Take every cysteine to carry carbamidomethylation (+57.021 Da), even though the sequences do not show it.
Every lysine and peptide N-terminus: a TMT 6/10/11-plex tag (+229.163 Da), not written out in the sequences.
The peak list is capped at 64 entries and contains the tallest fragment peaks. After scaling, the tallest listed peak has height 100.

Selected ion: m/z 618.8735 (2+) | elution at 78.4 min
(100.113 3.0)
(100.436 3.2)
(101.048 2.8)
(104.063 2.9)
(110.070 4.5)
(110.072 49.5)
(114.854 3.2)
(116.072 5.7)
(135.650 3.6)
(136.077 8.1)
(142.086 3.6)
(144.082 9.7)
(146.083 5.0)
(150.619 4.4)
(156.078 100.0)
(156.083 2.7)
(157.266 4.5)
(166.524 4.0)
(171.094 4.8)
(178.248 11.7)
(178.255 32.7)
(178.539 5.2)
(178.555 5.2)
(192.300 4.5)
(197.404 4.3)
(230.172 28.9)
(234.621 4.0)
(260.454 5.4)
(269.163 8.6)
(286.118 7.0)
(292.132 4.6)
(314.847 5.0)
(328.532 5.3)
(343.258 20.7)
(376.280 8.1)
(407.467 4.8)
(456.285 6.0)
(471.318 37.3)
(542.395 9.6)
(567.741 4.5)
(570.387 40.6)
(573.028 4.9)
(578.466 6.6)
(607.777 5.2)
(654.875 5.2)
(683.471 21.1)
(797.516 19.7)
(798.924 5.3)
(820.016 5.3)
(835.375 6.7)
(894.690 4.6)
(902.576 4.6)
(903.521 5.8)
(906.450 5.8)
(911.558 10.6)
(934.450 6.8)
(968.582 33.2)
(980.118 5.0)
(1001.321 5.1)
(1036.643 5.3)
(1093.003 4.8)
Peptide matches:
- IQVINNGIH (99%)
PTMs: only the fixed ones
Explained intensity: 58%
Backbone bonds with an ion: 8 of 8
From protein: Glycosyl transferase group 1 (Dhaf_4495, B8FWJ8)
Location: 190-198
Species: Desulfitobacterium hafniense
Cleavage: one end was not made by the enzyme
Marked peaks: 156.078 y1; 269.163 y2; 343.258 b1; 471.318 b2; 570.387 b3; 683.471 b4; 797.516 b5; 911.558 b6; 968.582 b7; 542.395 a3; 286.118 internal NNG; 110.072 H immonium; 230.172 intact tag

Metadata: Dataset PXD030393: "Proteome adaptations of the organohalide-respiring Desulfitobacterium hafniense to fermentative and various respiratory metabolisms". Sampled organism(s): Desulfitobacterium hafniense DCB-2. Experimental condition: strain: DCB-2; material: cells; extract: OFF-Gel peptide fraction; fraction: 10. For digestion, trypsin was used. How were the spectra acquired? On Orbitrap Fusion Lumos, using HCD.